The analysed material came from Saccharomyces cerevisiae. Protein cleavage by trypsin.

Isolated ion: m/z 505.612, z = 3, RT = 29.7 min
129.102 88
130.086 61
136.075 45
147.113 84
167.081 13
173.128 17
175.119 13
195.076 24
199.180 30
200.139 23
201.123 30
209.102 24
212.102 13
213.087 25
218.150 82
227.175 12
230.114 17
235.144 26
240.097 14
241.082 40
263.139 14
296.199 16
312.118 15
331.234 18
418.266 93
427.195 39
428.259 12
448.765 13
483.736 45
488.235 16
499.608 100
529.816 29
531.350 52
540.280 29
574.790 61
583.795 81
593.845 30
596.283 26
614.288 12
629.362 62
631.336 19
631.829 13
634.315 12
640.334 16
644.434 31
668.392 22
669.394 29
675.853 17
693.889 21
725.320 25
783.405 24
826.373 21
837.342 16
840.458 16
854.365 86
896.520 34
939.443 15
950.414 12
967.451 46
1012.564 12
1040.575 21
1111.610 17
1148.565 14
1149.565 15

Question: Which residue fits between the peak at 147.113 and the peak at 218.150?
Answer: The spacing comes out at 71.037. That corresponds to alanine (A), residue mass 71.037.

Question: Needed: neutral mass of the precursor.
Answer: Neutral mass: 1513.814 Da; formula: (m/z − 1.00728) × 3.

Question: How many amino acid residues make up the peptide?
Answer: Residue count: 13.

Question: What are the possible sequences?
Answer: QEAQREELISLAK
P(correct): 99%

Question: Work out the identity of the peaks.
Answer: 129.102 [y1-18] | 130.086 [y1-17] | 147.113 [y1] | 199.180 [LI-28 internal] | 200.139 [y2-18] | 201.123 [y2-17] | 218.150 [y2] | 227.175 [LI internal] | 230.114 [a2] | 240.097 [b2-18] | 241.082 [b2-17] | 312.118 [b3-17] | 331.234 [y3] | 418.266 [y4] | 427.195 [b7-18(2+)] | 483.736 [b8-18(2+)] | 499.608 [p-18(3+)] | 529.816 [y9(2+)] | 531.350 [y5] | 540.280 [b9-18(2+)] | 583.795 [b10-18(2+)] | 593.845 [y10(2+)] | 596.283 [b5-17] | 629.362 [y11(2+)] | 640.334 [b11-18(2+)] | 644.434 [y6] | 675.853 [b12-18(2+)] | 693.889 [y12(2+)] | 725.320 [b6-17] | 854.365 [b7-17] | 967.451 [b8-17]

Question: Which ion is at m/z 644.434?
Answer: The peak at m/z 644.434 is the ion y6, which here means the last 6 residues (LISLAK), charge 1+.

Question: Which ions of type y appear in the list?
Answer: y1, y2, y3, y4, y5, y6, y9, y10, y11 and y12.